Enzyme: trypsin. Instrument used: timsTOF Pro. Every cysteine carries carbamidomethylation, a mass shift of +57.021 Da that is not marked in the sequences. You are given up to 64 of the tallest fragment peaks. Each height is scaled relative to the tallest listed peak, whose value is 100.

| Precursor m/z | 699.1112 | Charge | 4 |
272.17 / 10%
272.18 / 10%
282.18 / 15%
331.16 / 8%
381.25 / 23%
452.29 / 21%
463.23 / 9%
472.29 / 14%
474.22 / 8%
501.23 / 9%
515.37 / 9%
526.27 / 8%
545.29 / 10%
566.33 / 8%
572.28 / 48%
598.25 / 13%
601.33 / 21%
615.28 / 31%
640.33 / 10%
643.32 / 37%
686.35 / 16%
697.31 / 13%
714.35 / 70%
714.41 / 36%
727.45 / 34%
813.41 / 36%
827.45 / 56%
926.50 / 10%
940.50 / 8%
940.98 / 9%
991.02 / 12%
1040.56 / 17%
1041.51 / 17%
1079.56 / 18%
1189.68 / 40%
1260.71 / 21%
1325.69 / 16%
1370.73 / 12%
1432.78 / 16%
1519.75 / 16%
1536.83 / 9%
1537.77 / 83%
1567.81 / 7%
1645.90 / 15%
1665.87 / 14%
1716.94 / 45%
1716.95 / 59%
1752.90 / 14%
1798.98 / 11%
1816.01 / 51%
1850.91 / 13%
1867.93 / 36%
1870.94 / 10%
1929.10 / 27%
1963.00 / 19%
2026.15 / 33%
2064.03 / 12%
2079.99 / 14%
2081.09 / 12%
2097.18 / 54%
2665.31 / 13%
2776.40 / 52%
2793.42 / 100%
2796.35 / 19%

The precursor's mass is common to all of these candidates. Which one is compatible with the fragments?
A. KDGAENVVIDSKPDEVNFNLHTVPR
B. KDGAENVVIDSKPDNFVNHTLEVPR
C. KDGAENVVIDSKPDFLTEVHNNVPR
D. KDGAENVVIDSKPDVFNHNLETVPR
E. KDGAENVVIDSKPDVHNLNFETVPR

The answer is D.

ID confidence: confident
Assigned peaks: precursor = 2793.42, y13 = 1537.77, b7 = 714.35, y16 = 1867.93, y6 = 714.41, b8 = 813.41, b6 = 615.28, y5 = 601.33, y17-H2O = 1963.00, y9 = 1079.56, b10 = 1041.51, y18++ = 1040.56, y13-H2O = 1519.75, a7 = 686.35, y11 = 1325.69, y15 = 1752.90, y4 = 472.29, y14 = 1665.87, b19 = 2079.99, y16-NH3 = 1850.91, b7-NH3 = 697.31, y24 = 2665.31, b6-NH3 = 598.25, y17++ = 991.02, y2 = 272.17, b9 = 926.50, b5 = 501.23, int. DSK = 331.16, b15 = 1567.81